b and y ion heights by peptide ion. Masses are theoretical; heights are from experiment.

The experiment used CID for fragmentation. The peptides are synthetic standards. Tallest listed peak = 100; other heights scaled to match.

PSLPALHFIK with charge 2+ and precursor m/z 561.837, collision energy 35
Ion at 185.092, int. 5 <b2>
Ion at 260.197, int. 2 <y2>
Ion at 298.176, int. 10 <b3>
Ion at 395.229, int. 1 <b4>
Ion at 407.265, int. 4 <y3>
Ion at 413.253, int. 8 <y7++>
Ion at 432.242, int. 6 <b8++>
Ion at 466.266, int. 1 <b5>
Ion at 469.795, int. 19 <y8++>
Ion at 488.784, int. 3 <b9++>
Ion at 513.311, int. 5 <y9++>
Ion at 544.324, int. 19 <y4>
Ion at 579.350, int. 2 <b6>
Ion at 657.408, int. 3 <y5>
Ion at 716.409, int. 4 <b7>
Ion at 728.445, int. 4 <y6>
Ion at 825.498, int. 100 <y7>
Ion at 863.477, int. 5 <b8>
Ion at 938.582, int. 10 <y8>
Ion at 976.561, int. 8 <b9>
Ion at 1025.614, int. 6 <y9>

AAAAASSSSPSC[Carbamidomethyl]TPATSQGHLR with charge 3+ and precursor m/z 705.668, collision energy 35
Ion at 214.119, int. 3 <b3>
Ion at 285.156, int. 8 <b4>
Ion at 356.193, int. 12 <b5>
Ion at 425.262, int. 6 <y3>
Ion at 443.225, int. 6 <b6>
Ion at 482.283, int. 1 <y4>
Ion at 483.759, int. 5 <y9++>
Ion at 530.257, int. 5 <b7>
Ion at 534.283, int. 2 <y10++>
Ion at 610.342, int. 2 <y5>
Ion at 614.299, int. 2 <y11++>
Ion at 617.289, int. 6 <b8>
Ion at 657.815, int. 16 <y12++>
Ion at 697.374, int. 13 <y6>
Ion at 749.857, int. 55 <y14++>
Ion at 793.373, int. 62 <y15++>
Ion at 798.422, int. 2 <y7>
Ion at 836.889, int. 54 <y16++>
Ion at 869.459, int. 1 <y8>
Ion at 880.405, int. 100 <y17++>
Ion at 888.406, int. 2 <b11>
Ion at 915.924, int. 57 <y18++>
Ion at 951.442, int. 16 <y19++>
Ion at 966.512, int. 12 <y9>
Ion at 986.961, int. 8 <y20++>
Ion at 1067.559, int. 2 <y10>

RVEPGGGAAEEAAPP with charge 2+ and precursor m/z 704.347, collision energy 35
Ion at 213.123, int. 19 <y2>
Ion at 284.160, int. 1 <y3>
Ion at 385.219, int. 4 <b3>
Ion at 596.315, int. 1 <b6>
Ion at 598.289, int. 11 <b13++>
Ion at 613.283, int. 1 <y6>
Ion at 646.815, int. 12 <b14++>
Ion at 795.411, int. 1 <b9>
Ion at 924.453, int. 1 <b10>
Ion at 1023.474, int. 5 <y12>
Ion at 1124.533, int. 4 <b12>
Ion at 1195.570, int. 100 <b13>